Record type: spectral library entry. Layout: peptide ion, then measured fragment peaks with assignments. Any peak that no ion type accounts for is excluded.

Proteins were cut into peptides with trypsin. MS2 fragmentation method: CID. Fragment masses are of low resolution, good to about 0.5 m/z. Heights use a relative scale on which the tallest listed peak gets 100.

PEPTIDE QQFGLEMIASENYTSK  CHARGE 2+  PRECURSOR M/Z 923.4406
335.2=17 (y3)
387.2=24 (b3-NH3)
444.2=46 (b4-NH3)
445.2=13 (b4-NH3 isotope)
498.3=15 (y4)
556.2=18 (b5-H2O)
557.2=55 (b5-NH3)
558.1=21 (b5-NH3 isotope)
574.4=9 (b5)
595.4=13 (y5-NH3)
612.3=46 (y5)
613.2=19 (y5 isotope)
685.4=39 (b6-H2O)
686.3=100 (b6-NH3)
687.3=32 (b6-NH3 isotope)
723.2=11 (y6-H2O)
741.3=45 (y6)
742.4=9 (y6 isotope)
795.6=14 (y14^2)
828.5=28 (y7)
947.5=14 (b8)
1000.5=19 (b9-H2O)
1001.5=30 (b9-NH3)
1002.5=12 (b9-NH3 isotope)
1012.5=80 (y9)
1013.5=36 (y9 isotope)
1125.5=9 (y10-H2O)
1143.5=95 (y10)
1144.5=60 (y10 isotope)
1216.6=9 (b11-H2O)
1272.6=66 (y11)
1273.6=49 (y11 isotope)
1442.7=19 (y13)
1494.7=16 (b13-NH3)
1495.7=10 (b13-NH3 isotope)
1589.7=38 (y14)
1590.8=38 (y14 isotope)
Posterior probability: 0.99

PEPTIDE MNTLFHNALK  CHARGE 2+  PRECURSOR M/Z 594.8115
243.2=13 (y2-NH3)
246.2=9 (b2)
329.2=16 (b3-H2O)
331.3=8 (y3)
347.3=15 (b3)
442.3=9 (b4-H2O)
445.4=23 (y4)
460.3=7 (b4)
463.5=43 (y8-H2O^2)
729.5=100 (y6)
730.4=27 (y6 isotope)
744.4=10 (b6)
842.5=43 (y7)
843.5=10 (y7 isotope)
929.5=9 (b8)
943.6=33 (y8)
944.6=13 (y8 isotope)
1042.5=24 (b9)
1043.5=12 (b9 isotope)
1057.5=7 (y9)
Posterior probability: 0.99